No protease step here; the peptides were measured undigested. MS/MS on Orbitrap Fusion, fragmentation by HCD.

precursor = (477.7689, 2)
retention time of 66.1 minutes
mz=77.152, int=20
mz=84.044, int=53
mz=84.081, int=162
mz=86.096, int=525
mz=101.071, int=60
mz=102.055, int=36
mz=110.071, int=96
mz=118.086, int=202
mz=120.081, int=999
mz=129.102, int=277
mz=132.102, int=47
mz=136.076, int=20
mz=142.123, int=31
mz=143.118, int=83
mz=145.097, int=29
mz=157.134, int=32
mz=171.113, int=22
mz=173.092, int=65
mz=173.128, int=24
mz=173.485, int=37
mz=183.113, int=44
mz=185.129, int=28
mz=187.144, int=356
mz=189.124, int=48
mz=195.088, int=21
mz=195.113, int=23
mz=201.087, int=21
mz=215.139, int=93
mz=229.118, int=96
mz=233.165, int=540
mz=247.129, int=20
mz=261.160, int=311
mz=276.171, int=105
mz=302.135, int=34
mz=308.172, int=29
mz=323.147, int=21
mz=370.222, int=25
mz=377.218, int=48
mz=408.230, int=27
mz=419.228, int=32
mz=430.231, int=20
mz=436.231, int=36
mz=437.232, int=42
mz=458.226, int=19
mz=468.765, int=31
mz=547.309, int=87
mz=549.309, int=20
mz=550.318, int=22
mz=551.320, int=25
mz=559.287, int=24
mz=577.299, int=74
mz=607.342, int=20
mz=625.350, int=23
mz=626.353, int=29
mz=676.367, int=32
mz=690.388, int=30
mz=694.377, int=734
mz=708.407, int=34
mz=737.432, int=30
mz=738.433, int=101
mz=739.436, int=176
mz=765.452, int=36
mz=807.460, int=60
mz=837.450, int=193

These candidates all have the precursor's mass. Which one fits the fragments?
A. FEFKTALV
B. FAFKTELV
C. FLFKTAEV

C, peptide FLFKTAEV. How many b and y ions does each candidate match? 4 for A, 4 for B and 10 for C.

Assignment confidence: 99%
Labelled peaks:
mz,ion
118.086,y1
247.129,y2
547.309,y5
694.377,y6
807.460,y7
261.160,b2
408.230,b3
708.407,b6
837.450,b7
419.228,b7++
229.118,y2-H2O
676.367,y6-H2O
233.165,a2
468.765,precursor-H2O++
145.097,TA-CO internal
173.092,TA internal
201.087,AE internal
276.171,FK internal
302.135,TAE internal
377.218,FKT internal
430.231,KTAE internal
84.044,Imm-E-H2O
84.081,Imm-K-NH3
86.096,Imm-L/I
102.055,Imm-E
120.081,Imm-F